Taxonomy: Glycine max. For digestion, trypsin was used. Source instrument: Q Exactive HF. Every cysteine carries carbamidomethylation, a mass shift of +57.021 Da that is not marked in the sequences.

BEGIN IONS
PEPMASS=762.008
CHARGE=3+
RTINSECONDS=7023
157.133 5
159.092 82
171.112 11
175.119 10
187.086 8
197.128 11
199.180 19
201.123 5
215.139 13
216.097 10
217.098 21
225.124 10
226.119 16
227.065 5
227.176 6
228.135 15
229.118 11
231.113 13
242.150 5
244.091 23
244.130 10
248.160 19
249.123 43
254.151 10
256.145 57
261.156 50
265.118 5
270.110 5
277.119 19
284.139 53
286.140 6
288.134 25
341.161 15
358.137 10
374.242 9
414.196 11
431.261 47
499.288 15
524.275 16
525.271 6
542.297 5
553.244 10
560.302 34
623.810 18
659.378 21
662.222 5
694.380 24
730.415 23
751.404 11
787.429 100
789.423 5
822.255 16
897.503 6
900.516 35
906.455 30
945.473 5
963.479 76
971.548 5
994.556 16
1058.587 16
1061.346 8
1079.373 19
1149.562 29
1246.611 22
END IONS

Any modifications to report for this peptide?
No, nothing to report.

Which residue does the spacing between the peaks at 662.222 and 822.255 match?
The difference is 160.033, which corresponds to cysteine (C) with carbamidomethylation, residue mass 160.031.

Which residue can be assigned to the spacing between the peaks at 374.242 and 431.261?
The peaks are 57.019 apart, matching glycine (G) with residue mass 57.021.

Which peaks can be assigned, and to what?
y2 = 261.156; y3 = 374.242; y4 = 431.261; y5 = 560.302; y6 = 659.378; y7 = 730.415; y8 = 787.429; y9 = 900.516; y10 = 971.548; y11 = 1058.587; b2 = 244.091; b4 = 358.137; b7 = 662.222; b8 = 822.255; b10 = 1079.373; y2-NH3 = 244.130; y5-H2O = 542.297; b2-NH3 = 227.065; b10-H2O = 1061.346; a2 = 216.097; internal IG = 171.112; internal VE-CO = 201.123; internal IN = 228.135; internal VE = 229.118; internal AIG = 242.150; internal VEG = 286.140; immonium W = 159.092

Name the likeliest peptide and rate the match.
1. DQGGCGSCWAFSAIGAVEGINK (99%)

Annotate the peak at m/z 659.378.
m/z 659.378 corresponds to y6, i.e. the last 6 residues (VEGINK), charge 1+.

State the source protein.
Cysteine proteinase (LOC100791699, I1M8Q5), residues 184 to 205 (not unique: other genes encoding it, 1).

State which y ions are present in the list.
y2, y3, y4, y5, y6, y7, y8, y9, y10 and y11.